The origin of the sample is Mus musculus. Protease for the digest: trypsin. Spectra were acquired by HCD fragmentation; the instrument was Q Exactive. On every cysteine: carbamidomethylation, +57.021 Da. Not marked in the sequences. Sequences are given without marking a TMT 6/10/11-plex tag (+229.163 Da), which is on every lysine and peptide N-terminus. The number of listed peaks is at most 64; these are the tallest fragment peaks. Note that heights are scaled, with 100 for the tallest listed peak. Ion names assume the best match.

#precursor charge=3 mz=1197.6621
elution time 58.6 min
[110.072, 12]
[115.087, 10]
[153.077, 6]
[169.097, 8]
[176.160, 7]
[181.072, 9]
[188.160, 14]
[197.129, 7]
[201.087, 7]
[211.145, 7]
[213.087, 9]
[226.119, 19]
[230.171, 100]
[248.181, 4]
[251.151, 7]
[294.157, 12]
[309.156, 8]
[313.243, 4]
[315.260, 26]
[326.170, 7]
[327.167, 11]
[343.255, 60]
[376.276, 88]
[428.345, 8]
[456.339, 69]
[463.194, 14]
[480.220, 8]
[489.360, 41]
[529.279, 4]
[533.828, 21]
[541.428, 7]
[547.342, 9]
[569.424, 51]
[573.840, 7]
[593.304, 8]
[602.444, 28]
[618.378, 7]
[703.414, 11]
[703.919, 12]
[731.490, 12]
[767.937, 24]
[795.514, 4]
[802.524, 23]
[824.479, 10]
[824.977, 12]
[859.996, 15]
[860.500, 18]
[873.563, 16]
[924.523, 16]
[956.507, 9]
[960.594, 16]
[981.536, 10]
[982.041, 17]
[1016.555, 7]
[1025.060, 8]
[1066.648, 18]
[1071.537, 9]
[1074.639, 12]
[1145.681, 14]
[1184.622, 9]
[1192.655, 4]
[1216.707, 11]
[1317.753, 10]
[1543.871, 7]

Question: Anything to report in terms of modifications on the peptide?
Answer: No modification to report.

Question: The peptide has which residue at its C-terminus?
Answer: That is lysine (K).

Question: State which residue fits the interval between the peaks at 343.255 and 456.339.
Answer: They sit 113.084 apart, and that matches leucine or isoleucine (L/I) (residue mass 113.084).

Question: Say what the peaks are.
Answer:
230.171: intact tag
376.276: y_1
456.339: b_2
343.255: b_1
569.424: b_3
489.360: y_2
602.444: y_3
315.260: a_1
767.937: b_11^2+
802.524: y_5
533.828: b_7^2+
226.119: internal PQ
860.500: b_13^2+ iso1
1066.648: b_7
982.041: b_15^2+ iso1
924.523: b_14^2+
873.563: y_6
960.594: y_7
859.996: b_13^2+
1145.681: y_9
703.919: b_10^2+ iso1
1074.639: y_8
731.490: y_4
824.977: b_12^2+ iso1
327.167: internal PQT
1216.707: y_10
703.414: b_10^2+
1317.753: y_11
981.536: b_15^2+
824.479: b_12^2+
213.087: internal DP
1025.060: b_16^2+
428.345: a_2
309.156: internal PQT-H2O
326.170: internal DPL
541.428: a_3
1016.555: b_16-NH3^2+
201.087: internal AE
211.145: internal IP
573.840: b_8-NH3^2+
795.514: b_5

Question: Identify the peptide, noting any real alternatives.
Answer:
* LLIPERDPLEEIAENSPQTAANSAAELLK, probability 99%

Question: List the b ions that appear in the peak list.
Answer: b1, b2, b3, b5, b7, b10, b11, b12, b13, b14, b15 and b16.

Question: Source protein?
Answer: Tensin-3 (Tns3, Q5SSZ5), residues 1273 to 1301.

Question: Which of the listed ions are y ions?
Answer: y1, y2, y3, y4, y5, y6, y7, y8, y9, y10 and y11.

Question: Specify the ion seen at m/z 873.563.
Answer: At m/z 873.563 the ion is y_6, which denotes the last 6 residues (AAELLK), charge 1+.